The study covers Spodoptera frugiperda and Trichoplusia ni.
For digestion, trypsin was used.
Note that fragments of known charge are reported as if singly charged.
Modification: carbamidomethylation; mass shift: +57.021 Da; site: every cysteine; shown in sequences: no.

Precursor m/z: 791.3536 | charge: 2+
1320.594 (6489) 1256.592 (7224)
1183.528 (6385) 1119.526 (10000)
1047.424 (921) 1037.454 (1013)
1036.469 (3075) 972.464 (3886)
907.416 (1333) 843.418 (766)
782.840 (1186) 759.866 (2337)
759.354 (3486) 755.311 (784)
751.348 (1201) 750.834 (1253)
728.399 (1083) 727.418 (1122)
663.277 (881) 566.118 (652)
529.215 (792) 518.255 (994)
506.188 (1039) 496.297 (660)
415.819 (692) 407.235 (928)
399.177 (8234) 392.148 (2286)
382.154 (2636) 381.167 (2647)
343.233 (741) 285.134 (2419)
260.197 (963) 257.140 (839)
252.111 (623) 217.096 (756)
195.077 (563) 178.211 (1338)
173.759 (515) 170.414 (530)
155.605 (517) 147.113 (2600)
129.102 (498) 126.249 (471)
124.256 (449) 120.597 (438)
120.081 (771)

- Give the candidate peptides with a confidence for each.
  {"FNHFEDQEQM[Oxidation]IK": "confident"}

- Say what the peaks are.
  147.113 -> y1 | 260.197 -> y2 | 407.235 -> y3 | 907.416 -> y7 | 1036.469 -> y8 | 1183.528 -> y9 | 1320.594 -> y10 | 399.177 -> b3 | 1047.424 -> b8 | 129.102 -> y1-H2O | 343.233 -> y3-CH4SO | 518.255 -> y4-NH3 | 843.418 -> y7-CH4SO | 972.464 -> y8-CH4SO | 1119.526 -> y9-CH4SO | 1256.592 -> y10-CH4SO | 381.167 -> b3-H2O | 382.154 -> b3-NH3 | 529.215 -> b4-NH3 | 759.354 -> precursor-CH4SO²⁺ | 782.840 -> precursor-NH3²⁺ | 252.111 -> int. NH | 257.140 -> int. HF-CO | 285.134 -> int. HF | 392.148 -> int. FED | 120.081 -> Imm-F

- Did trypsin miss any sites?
  No missed sites.

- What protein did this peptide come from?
  Alpha-2-macroglobulin receptor-associated protein (LOC113496681, A0A7E5VTW7, Trichoplusia ni), residues 322 to 333.

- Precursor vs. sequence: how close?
  The m/z calculates to 791.3537, so the error is -0.2 ppm.